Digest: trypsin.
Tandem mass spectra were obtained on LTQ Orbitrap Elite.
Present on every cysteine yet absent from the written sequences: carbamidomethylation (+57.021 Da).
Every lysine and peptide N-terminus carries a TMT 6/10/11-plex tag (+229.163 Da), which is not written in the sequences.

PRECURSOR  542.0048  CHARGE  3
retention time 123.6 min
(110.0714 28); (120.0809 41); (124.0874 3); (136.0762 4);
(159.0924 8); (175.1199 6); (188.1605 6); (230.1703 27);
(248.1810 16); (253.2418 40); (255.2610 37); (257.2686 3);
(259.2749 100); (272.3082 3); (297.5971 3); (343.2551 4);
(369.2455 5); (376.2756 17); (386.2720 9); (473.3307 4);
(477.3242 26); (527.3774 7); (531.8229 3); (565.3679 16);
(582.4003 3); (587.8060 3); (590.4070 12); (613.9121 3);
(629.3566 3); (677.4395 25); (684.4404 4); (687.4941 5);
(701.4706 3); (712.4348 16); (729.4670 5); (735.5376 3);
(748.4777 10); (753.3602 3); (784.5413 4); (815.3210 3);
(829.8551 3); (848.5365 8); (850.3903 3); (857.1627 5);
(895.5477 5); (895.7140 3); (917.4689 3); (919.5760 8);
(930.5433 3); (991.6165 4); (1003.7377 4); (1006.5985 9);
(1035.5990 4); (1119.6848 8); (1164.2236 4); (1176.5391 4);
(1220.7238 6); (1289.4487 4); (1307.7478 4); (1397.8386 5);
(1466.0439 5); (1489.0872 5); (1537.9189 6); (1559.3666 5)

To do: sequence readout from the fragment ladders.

Precursor m/z 542.0048, charge 3+, neutral mass 1622.993 Da.

y-ion ladder, read starting at the C-terminus, from H2O plus a proton (19.018):
y1 376.2756: +357.2578 = K(+229.16)
y2 477.3242: +101.0486 = T
y3 590.4070: +113.0828 = L/I
y4 677.4395: +87.0325 = S
y5 748.4777: +71.0382 = A
y6 895.5477: +147.0700 = F
What remains between the final y ion and the whole peptide (MH+)? 728.45 = an unread stretch

The b series is read from the N-terminus and starts from a proton (1.007):
b1 386.2720: +385.2647 = R with the terminal +229.16
b3 582.4003: +196.1283 = maybe P + V; order not shown
b4 729.4670: +147.0667 = F

Combined: R{196.1283}FFASLTK. These steps give only the mass of each gap. L is written for L/I.

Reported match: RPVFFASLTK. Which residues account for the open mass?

The gap of 196.1283 is PV, calculated 196.121.
Calculated mass 1622.991 Da; observed 1622.993 Da.

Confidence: confident, 99%
Identified fragments: y1 = 376.2756; y2 = 477.3242; y3 = 590.4070; y4 = 677.4395; y5 = 748.4777; y6 = 895.5477; b1 = 386.2720; b3 = 582.4003; b4 = 729.4670; y9-H2O = 1220.7238; b3-NH3 = 565.3679; b4-NH3 = 712.4348; b6-NH3 = 930.5433; a4 = 701.4706; imm. F = 120.0809; cleaved tag = 230.1703